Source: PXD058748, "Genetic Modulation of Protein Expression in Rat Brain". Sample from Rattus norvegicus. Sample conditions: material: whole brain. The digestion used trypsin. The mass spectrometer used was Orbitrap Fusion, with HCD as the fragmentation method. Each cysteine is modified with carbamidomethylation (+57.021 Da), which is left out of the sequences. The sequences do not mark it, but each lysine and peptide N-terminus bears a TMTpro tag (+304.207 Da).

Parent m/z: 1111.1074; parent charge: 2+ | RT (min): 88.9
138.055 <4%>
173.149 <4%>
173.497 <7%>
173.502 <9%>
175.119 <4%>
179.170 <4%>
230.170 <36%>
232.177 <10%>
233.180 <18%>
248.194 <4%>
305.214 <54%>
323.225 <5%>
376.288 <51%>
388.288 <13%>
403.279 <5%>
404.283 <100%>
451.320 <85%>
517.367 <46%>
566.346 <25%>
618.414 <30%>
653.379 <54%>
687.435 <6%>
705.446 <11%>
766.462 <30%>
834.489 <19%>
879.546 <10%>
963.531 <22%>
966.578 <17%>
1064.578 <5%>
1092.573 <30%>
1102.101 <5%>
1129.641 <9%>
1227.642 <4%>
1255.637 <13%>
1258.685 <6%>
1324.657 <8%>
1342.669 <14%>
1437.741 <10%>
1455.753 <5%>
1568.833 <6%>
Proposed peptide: VLTSEEEYSLLSDK
Probability correct: 99%
Modifications: only the fixed ones; Calculated monoisotopic mass: 2220.2022 Da; Cleavages seen: 13 of 13; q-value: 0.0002; Source protein: Protein Niban 1 (Niban1, Q9ESN0); Organism: Rattus norvegicus; Stretches of unproven order: none
Peak labels:
451.320  y1+
566.346  y2+
653.379  y3+
766.462  y4+
879.546  y5+
966.578  y6+
1129.641  y7+
1258.685  y8+
404.283  b1+
517.367  b2+
618.414  b3+
705.446  b4+
834.489  b5+
963.531  b6+
1092.573  b7+
1255.637  b8+
1342.669  b9+
1455.753  b10+
1568.833  b11+
687.435  b4-H2O+
1324.657  b9-H2O+
1437.741  b10-H2O+
376.288  a1+
1064.578  a7+
1227.642  a8+
1102.101  prec-H2O++
305.214  whole tag